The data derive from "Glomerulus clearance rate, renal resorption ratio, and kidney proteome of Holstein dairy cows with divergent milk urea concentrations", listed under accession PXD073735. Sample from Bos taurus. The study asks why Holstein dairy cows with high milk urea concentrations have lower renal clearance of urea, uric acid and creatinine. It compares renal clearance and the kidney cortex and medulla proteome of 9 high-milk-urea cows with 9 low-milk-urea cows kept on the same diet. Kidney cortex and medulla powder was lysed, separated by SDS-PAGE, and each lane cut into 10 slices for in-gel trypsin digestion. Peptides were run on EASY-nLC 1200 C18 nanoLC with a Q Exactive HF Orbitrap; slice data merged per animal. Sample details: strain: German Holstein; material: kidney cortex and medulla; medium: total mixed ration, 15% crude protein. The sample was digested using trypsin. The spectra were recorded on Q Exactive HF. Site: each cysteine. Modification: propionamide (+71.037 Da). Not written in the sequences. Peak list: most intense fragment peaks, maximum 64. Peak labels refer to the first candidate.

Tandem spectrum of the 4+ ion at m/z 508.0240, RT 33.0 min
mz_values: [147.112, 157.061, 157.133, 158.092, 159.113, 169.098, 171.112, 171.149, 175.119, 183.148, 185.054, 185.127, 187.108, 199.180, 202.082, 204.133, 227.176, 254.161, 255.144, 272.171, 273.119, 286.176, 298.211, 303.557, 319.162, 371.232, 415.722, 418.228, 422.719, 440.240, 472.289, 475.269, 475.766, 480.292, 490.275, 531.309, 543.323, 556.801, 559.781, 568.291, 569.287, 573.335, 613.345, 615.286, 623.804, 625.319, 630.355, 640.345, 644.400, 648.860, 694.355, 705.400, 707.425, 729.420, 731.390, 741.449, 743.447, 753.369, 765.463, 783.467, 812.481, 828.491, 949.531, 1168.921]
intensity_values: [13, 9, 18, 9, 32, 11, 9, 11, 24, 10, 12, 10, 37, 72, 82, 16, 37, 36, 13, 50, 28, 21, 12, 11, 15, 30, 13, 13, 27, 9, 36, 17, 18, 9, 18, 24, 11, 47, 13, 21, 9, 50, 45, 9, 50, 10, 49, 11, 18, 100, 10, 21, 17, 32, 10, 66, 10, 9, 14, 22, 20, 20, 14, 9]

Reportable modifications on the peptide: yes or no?
None.

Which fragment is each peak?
[(175.119, "y1 +R"), (272.171, "y2 +P"), (472.289, "y4 +TV"), (573.335, "y5 +T"), (783.467, "y7 +PL"), (731.390, "y13^2+"), (254.161, "b2 +RP"), (440.240, "b3 +W"), (568.291, "b4 +Q"), (625.319, "b5 +G"), (753.369, "b6 +Q"), (559.781, "b9^2+ +VEH"), (623.804, "b10^2+ +Q"), (158.092, "y1-NH3"), (255.144, "y2-NH3"), (765.463, "y7-H2O"), (615.286, "b10-NH3^2+")]

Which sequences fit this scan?
- RPWQGQVEHQPLTTVPR [near certain]
Likely also present: SNAPILVDGK, charge 2, m/z 507.28; its peaks: y1 147.112, b2 202.082, y2 204.133, b3 273.119, y3 319.162, y4 418.228, y5 531.309, y6 644.400, y7 741.449, y8 812.481